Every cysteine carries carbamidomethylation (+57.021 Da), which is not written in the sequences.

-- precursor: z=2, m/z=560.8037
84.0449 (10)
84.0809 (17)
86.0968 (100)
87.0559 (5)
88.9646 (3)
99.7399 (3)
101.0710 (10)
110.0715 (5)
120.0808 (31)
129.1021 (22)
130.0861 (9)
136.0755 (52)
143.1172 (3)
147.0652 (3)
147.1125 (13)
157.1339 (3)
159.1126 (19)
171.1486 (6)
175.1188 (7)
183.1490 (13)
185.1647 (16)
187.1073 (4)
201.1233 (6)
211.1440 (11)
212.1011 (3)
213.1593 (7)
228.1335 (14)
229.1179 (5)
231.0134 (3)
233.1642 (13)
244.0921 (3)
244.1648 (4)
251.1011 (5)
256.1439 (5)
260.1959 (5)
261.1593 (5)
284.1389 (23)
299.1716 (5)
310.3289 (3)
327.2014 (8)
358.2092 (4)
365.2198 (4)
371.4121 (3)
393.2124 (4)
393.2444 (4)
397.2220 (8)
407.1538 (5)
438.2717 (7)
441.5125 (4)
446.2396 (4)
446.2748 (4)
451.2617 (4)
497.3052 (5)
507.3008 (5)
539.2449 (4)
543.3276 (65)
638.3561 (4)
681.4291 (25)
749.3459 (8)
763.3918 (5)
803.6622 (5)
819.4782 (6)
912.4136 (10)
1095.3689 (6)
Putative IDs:
#1 VSDYIPWIK | 99%
PTMs: none
Molecular formula: C55H81N11O14
Calculated mass: 1119.5964 Da
Precursor mass error: -3.2 ppm
Explained intensity: 55%
Bond coverage: 6 of 8
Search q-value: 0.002
Precursor neutral mass: 1119.593 Da
Stretches of unproven order: V1-S2, Y4-I5
Fragment ions: y1 (147.1125), y2 (260.1959), y3 (446.2748), y4 (543.3276), y6 (819.4782), b2 (187.1073), y1-H2O (129.1021), y1-NH3 (130.0861), a2 (159.1126), internal IP-CO (183.1490), internal IP (211.1440), internal PW-CO (256.1439), internal PW (284.1389), internal IPW (397.2220), immonium K-NH3 (84.0809), immonium L/I (86.0968), immonium Y (136.0755)

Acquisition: The sample is from Schistosoma mansoni. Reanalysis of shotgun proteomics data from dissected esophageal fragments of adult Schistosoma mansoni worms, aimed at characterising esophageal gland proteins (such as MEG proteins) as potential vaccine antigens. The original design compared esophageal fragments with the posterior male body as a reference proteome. The sample: material: esophageal fragment of adult worm; time: adult, 45 days after mouse infection. The sample was digested using trypsin. The instrument in this experiment was Q Exactive HF.